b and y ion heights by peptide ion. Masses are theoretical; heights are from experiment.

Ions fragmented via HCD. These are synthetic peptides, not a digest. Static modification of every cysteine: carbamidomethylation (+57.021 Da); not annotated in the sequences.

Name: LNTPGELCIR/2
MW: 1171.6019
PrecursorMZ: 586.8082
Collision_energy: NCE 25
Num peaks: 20
175.12 28 y1
228.13 484 b2
288.20 16 y2
329.18 358 b3
422.72 533 y7^2
426.23 3 b4
448.23 53 y3
473.24 479 y8^2
483.26 2 b5
530.27 11 y9^2
561.32 84 y4
612.30 5 b6
690.36 46 y5
725.38 3 b7
747.38 126 y6
844.43 999 y7
885.41 1 b8
945.48 204 y8
998.50 3 b9
1059.53 21 y9

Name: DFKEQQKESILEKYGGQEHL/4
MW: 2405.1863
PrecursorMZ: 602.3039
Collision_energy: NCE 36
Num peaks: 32
132.10 306 y1
263.10 190 b2
269.16 932 y2
324.65 34 b5^2
391.20 80 b3
398.20 180 y3
402.19 150 y7^2
466.24 193 y8^2
517.25 133 b8^2
520.24 184 b4
530.76 95 y9^2
560.77 128 b9^2
583.28 291 y5
587.30 218 y10^2
617.31 122 b10^2
640.30 999 y6
643.84 75 y11^2
648.30 173 b5
672.67 50 y17^3
673.85 60 b11^2
687.36 200 y12^2
715.37 218 y18^3
738.37 83 b12^2
751.88 176 y13^2
776.36 122 b6
802.42 48 b13^2
803.37 770 y7
815.93 56 y14^2
904.45 46 b7
931.46 195 y8
1060.51 105 y9
1173.59 46 y10

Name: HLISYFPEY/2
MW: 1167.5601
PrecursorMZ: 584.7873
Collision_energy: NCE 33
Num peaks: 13
182.08 457 y1
251.15 499 b2
311.12 78 y2
364.23 255 b3
381.20 8 b6^2
408.18 788 y3
429.73 8 b7^2
451.27 139 b4
555.24 44 y4
614.33 510 b5
761.40 999 b6
858.45 17 b7
987.49 83 b8

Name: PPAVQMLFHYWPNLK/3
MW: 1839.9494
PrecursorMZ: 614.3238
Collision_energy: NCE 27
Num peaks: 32
147.11 300 y1
195.11 58 b2
260.20 151 y2
266.15 60 b3
365.22 110 b4
374.24 44 y3
471.29 557 y4
479.25 364 y7^2
493.28 101 b5
511.27 633 b9^2
552.78 118 y8^2
592.80 422 b10^2
609.33 137 y9^2
624.32 150 b6
657.37 447 y5
674.85 65 y10^2
685.84 325 b11^2
734.37 52 b12^2
737.40 184 b7
738.88 142 y11^2
788.41 213 y12^2
791.39 378 b13^2
820.44 567 y6
823.93 356 y13^2
847.93 168 b14^2
872.46 999 y14^2
884.47 396 b8
957.49 184 y7
1021.53 58 b9
1104.56 114 y8
1184.59 28 b10
1370.67 78 b11

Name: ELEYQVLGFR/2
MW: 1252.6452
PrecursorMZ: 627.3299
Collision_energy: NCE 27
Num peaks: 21
175.12 125 y1
243.13 467 b2
322.19 99 y2
360.21 23 y6^2
372.18 252 b3
379.21 977 y3
441.75 100 y7^2
492.29 999 y4
506.27 13 y8^2
535.24 43 b4
562.81 15 y9^2
591.36 917 y5
663.30 46 b5
719.42 831 y6
762.37 55 b6
875.45 12 b7
882.48 849 y7
932.47 4 b8
1011.53 715 y8
1079.54 4 b9
1124.61 11 y9

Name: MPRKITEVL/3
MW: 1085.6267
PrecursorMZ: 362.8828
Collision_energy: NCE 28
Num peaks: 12
132.10 999 y1
229.10 13 b2
231.17 51 y2
360.21 13 y3
364.22 45 b6^2
385.20 47 b3
428.74 261 b7^2
478.27 177 b8^2
513.30 87 b4
626.38 134 b5
727.43 149 b6
856.47 190 b7

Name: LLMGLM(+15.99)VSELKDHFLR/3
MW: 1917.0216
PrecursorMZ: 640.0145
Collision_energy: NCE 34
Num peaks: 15
175.12 893 y1
227.18 999 b2
288.20 228 y2
572.33 663 y4
572.81 200 y9^2
622.34 692 y10^2
687.36 327 y5
695.86 390 y11^2
780.91 978 y13^2
815.45 318 y6
846.43 962 y14^2
928.54 247 y7
1057.58 168 y8
1144.61 491 y9
1243.68 365 y10

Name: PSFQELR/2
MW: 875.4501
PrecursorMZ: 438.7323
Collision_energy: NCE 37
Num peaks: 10
175.12 326 y1
185.09 159 b2
288.20 406 y2
332.16 7 b3
346.69 4 y5^2
417.25 92 y3
460.22 14 b4
545.30 206 y4
692.37 400 y5
779.40 999 y6